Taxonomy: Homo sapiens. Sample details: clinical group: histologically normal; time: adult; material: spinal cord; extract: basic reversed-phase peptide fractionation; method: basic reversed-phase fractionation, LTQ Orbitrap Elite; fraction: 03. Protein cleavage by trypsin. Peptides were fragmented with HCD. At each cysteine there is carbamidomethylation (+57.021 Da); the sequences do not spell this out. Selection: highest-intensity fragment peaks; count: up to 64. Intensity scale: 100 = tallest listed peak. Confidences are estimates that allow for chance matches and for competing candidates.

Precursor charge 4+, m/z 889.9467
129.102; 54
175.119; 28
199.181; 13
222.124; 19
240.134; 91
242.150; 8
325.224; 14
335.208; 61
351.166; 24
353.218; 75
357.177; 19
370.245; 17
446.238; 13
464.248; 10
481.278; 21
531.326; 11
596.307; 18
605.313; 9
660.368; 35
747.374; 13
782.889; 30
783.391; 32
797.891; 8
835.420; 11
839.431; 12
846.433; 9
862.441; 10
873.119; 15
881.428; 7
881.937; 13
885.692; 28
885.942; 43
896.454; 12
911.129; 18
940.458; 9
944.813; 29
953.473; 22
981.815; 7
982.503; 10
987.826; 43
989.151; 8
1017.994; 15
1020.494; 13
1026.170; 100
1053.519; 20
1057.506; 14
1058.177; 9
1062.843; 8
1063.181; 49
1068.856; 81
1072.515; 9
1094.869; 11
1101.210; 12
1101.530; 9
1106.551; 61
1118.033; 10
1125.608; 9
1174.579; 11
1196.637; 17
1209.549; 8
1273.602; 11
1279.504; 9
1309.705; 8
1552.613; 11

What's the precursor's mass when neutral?
Computed: 3555.758 Da. Method: (m/z − 1.00728) × 4.

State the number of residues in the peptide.
A total of 31 residues.

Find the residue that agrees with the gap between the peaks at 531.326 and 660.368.
Between the peaks lies a gap of 129.042, matching glutamate (E), for which the residue mass is 129.043.

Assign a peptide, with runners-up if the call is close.
(-17.03)-QKLQDETNLRLEAENNLAAYRQEADEATLAR - 0.99

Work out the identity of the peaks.
  175.119 y1+
  222.124 b2-H2O+
  240.134 b2+
  242.150 internal-LQ
  325.224 a3+
  335.208 b3-H2O+
  353.218 b3+
  357.177 internal-LQD
  370.245 internal-KLQ
  464.248 b4-NH3+
  481.278 b4+
  531.326 y5+
  596.307 b5+
  605.313 b10++
  660.368 y6+
  747.374 y13++
  782.889 y14++
  783.391 y21+++
  835.420 y22+++
  839.431 y15++
  846.433 y8+
  873.119 y23+++
  885.692 parent-NH3++++
  885.942 parent-NH3++++ M+1
  896.454 y16++
  911.129 y24+++
  940.458 b16++
  944.813 y25+++
  953.473 y17++
  987.826 y26+++
  1017.994 y18++
  1026.170 y27+++
  1053.519 b9+
  1068.856 y28+++
  1106.551 y29+++
  1118.033 y20++
  1174.579 y21++